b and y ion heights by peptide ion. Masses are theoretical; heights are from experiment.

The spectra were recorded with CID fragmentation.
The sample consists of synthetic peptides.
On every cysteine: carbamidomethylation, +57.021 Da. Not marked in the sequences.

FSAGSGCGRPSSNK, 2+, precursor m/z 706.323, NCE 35
235.108  0.03 (b(2))
261.156  0.04 (y(2))
306.145  0.01 (b(3))
348.188  0.05 (y(3))
363.166  0.02 (b(4))
373.201  0.01 (y(7)^2)
435.220  0.02 (y(4))
440.690  0.01 (b(9)^2)
450.198  0.03 (b(5))
453.217  0.01 (y(8)^2)
481.727  0.05 (y(9)^2)
489.217  0.06 (b(10)^2)
507.220  0.03 (b(6))
525.243  0.12 (y(10)^2)
532.273  0.50 (y(5))
553.754  0.39 (y(11)^2)
589.273  1.00 (y(12)^2)
632.789  0.51 (y(13)^2)
633.270  0.51 (b(13)^2)
667.250  0.03 (b(7))
688.374  0.54 (y(6))
724.272  0.02 (b(8))
745.395  0.26 (y(7))
880.373  0.67 (b(9))
905.426  0.16 (y(8))
962.447  0.42 (y(9))
977.426  0.02 (b(10))
1049.479  0.16 (y(10))
1064.458  0.08 (b(11))
1106.501  0.21 (y(11))
1151.490  0.09 (b(12))
1177.538  0.11 (y(12))
1264.570  0.01 (y(13))
1265.533  0.15 (b(13))

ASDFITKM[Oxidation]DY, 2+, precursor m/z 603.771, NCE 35
182.081  0.04 (y(1))
274.103  0.10 (b(3))
297.108  0.13 (y(2))
337.147  0.01 (y(5)^2)
382.203  0.01 (b(7)^2)
421.172  0.20 (b(4))
444.144  0.16 (y(3))
455.721  0.01 (b(8)^2)
467.223  0.01 (y(7)^2)
513.234  0.68 (b(9)^2)
524.736  0.06 (y(8)^2)
534.256  0.39 (b(5))
568.252  0.04 (y(9)^2)
572.238  0.71 (y(4))
635.304  0.15 (b(6))
673.286  1.00 (y(5))
763.398  0.11 (b(7))
786.370  0.46 (y(6))
910.434  0.21 (b(8))
933.439  0.14 (y(7))
1025.461  0.29 (b(9))
1048.466  0.10 (y(8))
1135.498  0.01 (y(9))

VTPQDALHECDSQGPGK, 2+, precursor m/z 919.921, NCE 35
298.176  0.01 (b(3))
301.187  0.01 (y(3))
358.208  0.03 (y(4))
424.682  0.01 (y(8)^2)
426.235  0.01 (b(4))
486.267  0.01 (y(5))
489.203  0.01 (y(9)^2)
496.246  0.01 (b(9)^2)
541.262  0.01 (b(5))
557.733  0.01 (y(10)^2)
573.299  0.12 (y(6))
576.261  0.01 (b(10)^2)
612.299  0.01 (b(6))
614.275  0.01 (y(11)^2)
633.775  0.01 (b(11)^2)
649.793  0.01 (y(12)^2)
677.291  0.01 (b(12)^2)
688.326  0.01 (y(7))
707.307  0.04 (y(13)^2)
725.383  0.01 (b(7))
741.320  0.01 (b(13)^2)
769.831  0.01 (b(14)^2)
771.336  0.01 (y(14)^2)
818.357  0.01 (b(15)^2)
819.862  1.00 (y(15)^2)
846.868  0.01 (b(16)^2)
848.357  0.05 (y(8))
862.442  0.05 (b(8))
870.386  0.04 (y(16)^2)
977.399  0.07 (y(9))
991.484  0.03 (b(9))
1114.458  0.15 (y(10))
1151.515  0.01 (b(10))
1227.542  0.04 (y(11))
1266.542  0.09 (b(11))
1298.579  0.05 (y(12))
1353.574  0.01 (b(12))
1413.606  0.02 (y(13))
1481.633  0.03 (b(13))
1538.654  0.02 (b(14))
1541.665  0.01 (y(14))
1635.707  0.01 (b(15))
1638.718  0.01 (y(15))
1692.728  0.01 (b(16))

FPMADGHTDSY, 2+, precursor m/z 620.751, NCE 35
182.081  0.05 (y(1))
245.128  0.12 (b(2))
269.113  0.16 (y(2))
340.138  0.01 (y(6)^2)
376.169  0.07 (b(3))
378.660  0.02 (b(7)^2)
384.140  0.02 (y(3))
429.184  0.05 (b(8)^2)
433.170  0.05 (y(8)^2)
447.206  0.11 (b(4))
485.188  0.06 (y(4))
486.698  0.43 (b(9)^2)
498.690  0.17 (y(9)^2)
530.214  0.84 (b(10)^2)
547.216  1.00 (y(10)^2)
562.233  0.14 (b(5))
679.268  0.13 (y(6))
756.313  0.18 (b(7))
794.295  0.19 (y(7))
857.361  0.10 (b(8))
865.332  0.27 (y(8))
972.388  0.21 (b(9))
996.373  0.38 (y(9))
1059.420  0.10 (b(10))
1093.426  0.06 (y(10))